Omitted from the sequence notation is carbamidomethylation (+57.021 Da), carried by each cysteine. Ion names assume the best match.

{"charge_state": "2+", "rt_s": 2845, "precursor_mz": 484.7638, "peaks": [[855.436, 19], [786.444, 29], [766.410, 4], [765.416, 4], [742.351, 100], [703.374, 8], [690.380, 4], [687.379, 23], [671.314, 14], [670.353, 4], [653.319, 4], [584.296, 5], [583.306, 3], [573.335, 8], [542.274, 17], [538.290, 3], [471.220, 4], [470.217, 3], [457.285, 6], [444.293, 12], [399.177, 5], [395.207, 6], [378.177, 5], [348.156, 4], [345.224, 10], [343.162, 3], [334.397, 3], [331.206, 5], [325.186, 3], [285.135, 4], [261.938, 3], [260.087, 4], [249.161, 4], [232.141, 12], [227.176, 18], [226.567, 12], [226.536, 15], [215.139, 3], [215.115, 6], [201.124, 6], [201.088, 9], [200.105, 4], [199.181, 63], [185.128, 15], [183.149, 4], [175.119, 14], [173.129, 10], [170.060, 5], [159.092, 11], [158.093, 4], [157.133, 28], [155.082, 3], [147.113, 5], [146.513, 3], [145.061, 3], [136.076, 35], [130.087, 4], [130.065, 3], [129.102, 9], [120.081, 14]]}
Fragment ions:
- y1 +R, 175.12
- y2 +G, 232.14
- y3 +Y, 395.21
- y4 +F, 542.27
- y5 +E, 671.31
- y6 +A, 742.35
- y7 +I, 855.44
- b2 +II, 227.18
- y1-17, 158.09
- y2-17, 215.12
- y3-17, 378.18
- a2, 199.18
- int. IA-28, 157.13
- int. IA, 185.13
- int. AE, 201.09
- int. AEF, 348.16
- imm. F, 120.08
- imm. Y, 136.08
Shortlist:
1. IIAEFYGR (prob. 0.99)
PTMs: none; Chemical formula: C46H69N11O12; Precursor error: +0.3 ppm; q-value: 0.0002; Order taken from the database: none
Apparently also in the isolation window: FHNALYSGDVLGR [z=3] - b2 285.14, y3 345.22, b3 399.18, y4 444.29, b4 470.22, y7 703.37

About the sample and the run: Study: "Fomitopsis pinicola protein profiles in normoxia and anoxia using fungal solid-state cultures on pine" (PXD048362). organism=Fomitopsis pinicola. The digest was prepared with trypsin. Data acquired on Orbitrap Exploris 480.